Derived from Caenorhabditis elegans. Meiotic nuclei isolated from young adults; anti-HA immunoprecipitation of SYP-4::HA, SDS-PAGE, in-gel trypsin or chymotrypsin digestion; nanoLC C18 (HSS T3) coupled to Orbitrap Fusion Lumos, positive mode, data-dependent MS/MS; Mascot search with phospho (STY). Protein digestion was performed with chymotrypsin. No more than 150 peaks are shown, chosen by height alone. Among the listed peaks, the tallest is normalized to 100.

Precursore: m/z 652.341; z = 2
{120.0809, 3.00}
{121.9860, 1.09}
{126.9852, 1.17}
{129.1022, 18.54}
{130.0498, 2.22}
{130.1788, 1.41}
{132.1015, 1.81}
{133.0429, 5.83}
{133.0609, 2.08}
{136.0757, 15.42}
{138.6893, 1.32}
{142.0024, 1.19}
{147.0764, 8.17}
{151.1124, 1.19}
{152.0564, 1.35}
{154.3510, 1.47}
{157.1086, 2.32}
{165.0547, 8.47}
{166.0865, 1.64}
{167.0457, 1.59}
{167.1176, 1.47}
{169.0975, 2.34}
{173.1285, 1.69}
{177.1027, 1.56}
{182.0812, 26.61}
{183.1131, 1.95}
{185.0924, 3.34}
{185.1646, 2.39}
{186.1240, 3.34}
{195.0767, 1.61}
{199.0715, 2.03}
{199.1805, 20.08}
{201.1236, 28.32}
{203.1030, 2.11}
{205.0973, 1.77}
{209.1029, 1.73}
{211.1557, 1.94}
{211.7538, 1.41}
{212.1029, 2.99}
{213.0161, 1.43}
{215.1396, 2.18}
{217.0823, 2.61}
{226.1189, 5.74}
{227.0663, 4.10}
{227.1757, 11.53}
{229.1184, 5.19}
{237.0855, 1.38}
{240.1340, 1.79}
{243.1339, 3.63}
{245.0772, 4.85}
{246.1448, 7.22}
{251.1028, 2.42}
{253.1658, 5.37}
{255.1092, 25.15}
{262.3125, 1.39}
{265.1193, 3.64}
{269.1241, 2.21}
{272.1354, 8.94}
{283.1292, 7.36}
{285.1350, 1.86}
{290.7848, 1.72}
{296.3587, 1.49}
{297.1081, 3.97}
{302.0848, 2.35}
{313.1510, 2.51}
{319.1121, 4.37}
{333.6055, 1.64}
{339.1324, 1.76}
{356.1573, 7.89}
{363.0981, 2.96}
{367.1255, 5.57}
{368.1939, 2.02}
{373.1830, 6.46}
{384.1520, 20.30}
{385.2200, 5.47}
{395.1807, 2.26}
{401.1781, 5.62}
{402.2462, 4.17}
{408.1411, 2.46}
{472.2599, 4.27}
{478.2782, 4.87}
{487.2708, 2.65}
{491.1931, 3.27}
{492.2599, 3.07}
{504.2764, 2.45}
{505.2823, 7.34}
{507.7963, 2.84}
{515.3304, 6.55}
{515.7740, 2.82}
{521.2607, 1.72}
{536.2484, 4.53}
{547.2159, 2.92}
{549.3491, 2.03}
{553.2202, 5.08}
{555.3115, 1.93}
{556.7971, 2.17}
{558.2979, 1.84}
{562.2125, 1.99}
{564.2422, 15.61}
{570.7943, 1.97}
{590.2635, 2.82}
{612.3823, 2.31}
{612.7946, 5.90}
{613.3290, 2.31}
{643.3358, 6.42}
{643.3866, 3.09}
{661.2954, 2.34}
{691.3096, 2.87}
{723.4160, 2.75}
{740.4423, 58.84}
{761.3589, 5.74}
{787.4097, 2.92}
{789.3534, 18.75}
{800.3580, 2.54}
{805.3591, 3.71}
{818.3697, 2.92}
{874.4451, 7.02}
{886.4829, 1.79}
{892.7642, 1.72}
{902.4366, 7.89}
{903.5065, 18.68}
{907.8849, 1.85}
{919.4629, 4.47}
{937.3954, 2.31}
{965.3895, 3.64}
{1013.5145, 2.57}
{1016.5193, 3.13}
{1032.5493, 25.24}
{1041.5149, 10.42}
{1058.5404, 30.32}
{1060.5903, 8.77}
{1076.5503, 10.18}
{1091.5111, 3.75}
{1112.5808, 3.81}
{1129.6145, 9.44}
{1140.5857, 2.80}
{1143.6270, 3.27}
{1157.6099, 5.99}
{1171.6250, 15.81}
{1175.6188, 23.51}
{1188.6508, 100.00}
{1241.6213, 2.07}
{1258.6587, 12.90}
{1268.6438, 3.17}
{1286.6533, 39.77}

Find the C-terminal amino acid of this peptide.
Q = glutamine.

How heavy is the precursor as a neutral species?
(m/z − 1.00728) × 2 = 1302.667 Da.

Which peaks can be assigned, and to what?
y1: 147.0764
y2: 246.1448
y3: 402.2462
y4: 515.3304
y5: 643.3866
y6: 740.4423
y7: 903.5065
y8: 1032.5493
y9: 1188.6508
b2: 272.1354
b3: 401.1781
b4: 564.2422
b5: 661.2954
b6: 789.3534
b6++: 395.1807
b7: 902.4366
b8: 1058.5404
b9: 1157.6099
y1-NH3: 130.0498
y2-NH3: 229.1184
y3-NH3: 385.2200
y6-NH3: 723.4160
y7-NH3: 886.4829
y9-NH3: 1171.6250
b2-NH3: 255.1092
b3-NH3: 384.1520
b4-NH3: 547.2159
b8-NH3: 1041.5149
b8-NH3++: 521.2607
b9-NH3: 1140.5857
b9-NH3++: 570.7943
a3: 373.1830
a4: 536.2484
a6: 761.3589
a7: 874.4451
a9: 1129.6145
p-H2O++: 643.3358
internal PQ: 226.1189
Imm-Y: 136.0757

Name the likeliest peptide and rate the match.
1. DREYPQIRVQ, probability 99%

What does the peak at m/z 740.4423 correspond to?
It is y6 at m/z 740.4423: the last 6 residues (PQIRVQ), charge 1+.

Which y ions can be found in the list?
y1, y2, y3, y4, y5, y6, y7, y8 and y9.

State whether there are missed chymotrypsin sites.
None present.

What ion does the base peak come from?
What appears at m/z 1188.6508 is y9, namely the last 9 residues (REYPQIRVQ), charge 1+.